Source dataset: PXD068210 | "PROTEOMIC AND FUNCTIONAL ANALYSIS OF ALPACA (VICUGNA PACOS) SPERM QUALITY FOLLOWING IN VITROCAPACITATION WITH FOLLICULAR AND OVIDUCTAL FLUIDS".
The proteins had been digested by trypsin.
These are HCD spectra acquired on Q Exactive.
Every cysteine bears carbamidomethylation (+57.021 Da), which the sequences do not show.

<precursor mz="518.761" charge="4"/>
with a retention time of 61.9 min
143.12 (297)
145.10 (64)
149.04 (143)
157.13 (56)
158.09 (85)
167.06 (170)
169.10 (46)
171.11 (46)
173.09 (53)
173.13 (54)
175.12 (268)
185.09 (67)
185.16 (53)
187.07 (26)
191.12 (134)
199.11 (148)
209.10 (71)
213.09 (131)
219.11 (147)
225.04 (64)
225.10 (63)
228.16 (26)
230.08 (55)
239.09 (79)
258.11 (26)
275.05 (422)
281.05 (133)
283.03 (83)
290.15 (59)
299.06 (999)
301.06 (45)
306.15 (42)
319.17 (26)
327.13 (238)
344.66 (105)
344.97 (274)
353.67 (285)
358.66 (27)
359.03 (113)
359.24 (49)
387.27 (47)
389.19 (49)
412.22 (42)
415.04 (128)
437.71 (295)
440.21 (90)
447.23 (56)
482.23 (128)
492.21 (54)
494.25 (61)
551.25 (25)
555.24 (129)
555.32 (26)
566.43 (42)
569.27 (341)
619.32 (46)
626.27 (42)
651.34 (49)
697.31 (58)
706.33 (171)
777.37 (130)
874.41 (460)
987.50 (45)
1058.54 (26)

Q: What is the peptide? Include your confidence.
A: GIPDNLDAAFALPAHSYSGR, almost certain, 99%

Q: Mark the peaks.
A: y1 at 175.12; y3 at 319.17; y4 at 482.23; y5 at 569.27; y6 at 706.33; y6++ at 353.67; y7 at 777.37; y7++ at 389.19; y8 at 874.41; y8++ at 437.71; y9 at 987.50; y9++ at 494.25; y10 at 1058.54; b2 at 171.11; y1-NH3 at 158.09; y5-H2O at 551.25; y6-H2O++ at 344.66; a2 at 143.12; int. DAA at 258.11; int. AAF at 290.15; int. PAH at 306.15; int. PDN at 327.13; int. IPDN at 440.21; int. PDNLD at 555.24; int. PDNLDA at 626.27

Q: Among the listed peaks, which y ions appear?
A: y1, y3, y4, y5, y6, y7, y8, y9 and y10.

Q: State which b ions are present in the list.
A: b2.

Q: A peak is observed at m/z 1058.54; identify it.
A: The peak at m/z 1058.54 is the ion y10, which here means the last 10 residues (ALPAHSYSGR), charge 1+.